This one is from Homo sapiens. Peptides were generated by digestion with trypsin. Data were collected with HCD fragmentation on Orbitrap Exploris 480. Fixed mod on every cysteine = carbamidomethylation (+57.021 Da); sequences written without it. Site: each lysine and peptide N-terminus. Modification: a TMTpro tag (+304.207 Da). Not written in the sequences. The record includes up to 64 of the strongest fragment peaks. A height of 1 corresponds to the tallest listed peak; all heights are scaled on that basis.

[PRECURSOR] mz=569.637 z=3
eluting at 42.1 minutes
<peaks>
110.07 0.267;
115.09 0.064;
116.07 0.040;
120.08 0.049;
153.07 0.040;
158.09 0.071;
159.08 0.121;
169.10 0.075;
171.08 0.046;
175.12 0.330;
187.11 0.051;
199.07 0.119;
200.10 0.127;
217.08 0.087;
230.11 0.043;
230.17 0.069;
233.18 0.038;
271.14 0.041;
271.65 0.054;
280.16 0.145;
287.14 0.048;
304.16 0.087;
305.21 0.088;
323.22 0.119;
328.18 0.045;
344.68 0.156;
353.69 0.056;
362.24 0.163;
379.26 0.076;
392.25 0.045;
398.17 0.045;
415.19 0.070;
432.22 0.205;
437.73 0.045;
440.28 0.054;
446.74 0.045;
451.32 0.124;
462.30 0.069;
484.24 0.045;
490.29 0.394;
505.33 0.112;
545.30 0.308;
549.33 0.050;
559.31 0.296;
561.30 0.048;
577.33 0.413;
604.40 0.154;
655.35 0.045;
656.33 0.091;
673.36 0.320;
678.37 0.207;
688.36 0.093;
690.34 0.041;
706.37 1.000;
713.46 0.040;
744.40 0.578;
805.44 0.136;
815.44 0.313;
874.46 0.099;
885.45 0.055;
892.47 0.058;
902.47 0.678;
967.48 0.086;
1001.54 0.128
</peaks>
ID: GQSEVSAAQLQER
Estimated confidence: 99%
Monoisotopic mass: 1705.8920 Da | Explained intensity: 77% | Cleavages seen: 12 of 12 | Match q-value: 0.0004 | Protein: Growth arrest-specific protein 6 (GAS6, Q14393) | Measured neutral mass: 1705.889 Da
Ions assigned:
mz,ion
175.12,y1
304.16,y2
432.22,y3
545.30,y4
673.36,y5
744.40,y6
815.44,y7
902.47,y8
1001.54,y9
362.24,b1
490.29,b2
577.33,b3
706.37,b4
805.44,b5
892.47,b6
158.09,y1-NH3
287.14,y2-NH3
415.19,y3-NH3
655.35,y5-H2O
656.33,y5-NH3
328.18,y5-H2O++
885.45,y8-NH3
559.31,b3-H2O
688.36,b4-H2O
874.46,b6-H2O
462.30,a2
549.33,a3
678.37,a4
159.08,int(SA)
169.10,int(VS-H2O)
187.11,int(VS)
199.07,int(SE-H2O)
200.10,int(AQ)
217.08,int(SE)
230.11,int(SAA)
271.14,int(AAQ)
305.21,intact tag